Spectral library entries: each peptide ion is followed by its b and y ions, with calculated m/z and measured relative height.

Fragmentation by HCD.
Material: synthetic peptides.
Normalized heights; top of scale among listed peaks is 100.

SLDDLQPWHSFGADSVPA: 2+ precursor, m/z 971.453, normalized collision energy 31
187.11 100 y(2)
201.12 4 b(2)
286.18 1 y(3)
316.15 3 b(3)
431.18 9 b(4)
544.26 5 b(5)
672.32 6 b(6)
763.36 1 y(8)
785.35 1 b(14)++
1092.51 3 b(9)
1179.54 2 b(10)
1326.61 2 b(11)
1383.63 1 b(12)
1656.73 3 b(15)
1755.80 4 b(16)

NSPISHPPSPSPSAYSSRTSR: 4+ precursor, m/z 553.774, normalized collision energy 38
175.12 11 y(1)
202.08 15 b(2)
262.15 1 y(2)
299.14 1 b(3)
363.20 2 y(3)
367.19 2 b(7)++
371.19 7 y(10)+++
428.72 2 y(7)++
432.55 4 y(12)+++
464.24 7 y(8)++
493.91 2 y(14)+++
499.25 2 b(5)
507.75 11 b(10)++
526.26 43 y(15)+++
556.28 57 y(10)++
571.95 2 y(16)+++
599.80 17 b(12)++
600.96 1 y(17)+++
638.65 2 y(18)+++
648.32 44 y(12)++
671.00 6 y(19)+++
691.84 26 y(13)++
693.36 3 y(6)
740.36 61 y(14)++
788.89 100 y(15)++
856.43 2 y(7)
857.42 2 y(16)++
900.93 3 y(17)++
927.46 1 y(8)
1014.50 1 y(9)
1111.55 2 y(10)
1198.58 1 y(11)
1295.63 2 y(12)
1382.67 1 y(13)

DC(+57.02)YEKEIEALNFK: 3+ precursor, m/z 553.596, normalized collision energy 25
147.11 3 y(1)
261.16 2 y(4)++
276.06 33 b(2)
294.18 6 y(2)
296.68 3 y(5)++
361.20 2 y(6)++
408.22 11 y(3)
413.16 6 b(6)++
417.74 4 y(7)++
439.13 3 b(3)
469.70 3 b(7)++
521.31 15 y(4)
534.22 5 b(8)++
546.31 14 y(9)++
568.17 5 b(4)
569.74 2 b(9)++
592.35 43 y(5)
610.83 16 y(10)++
692.36 100 y(11)++
696.27 3 b(5)
721.39 51 y(6)
772.38 2 y(12)++
825.31 38 b(6)
834.47 9 y(7)
938.39 11 b(7)
963.51 6 y(8)
1067.44 3 b(8)
1091.61 2 y(9)
1138.47 2 b(9)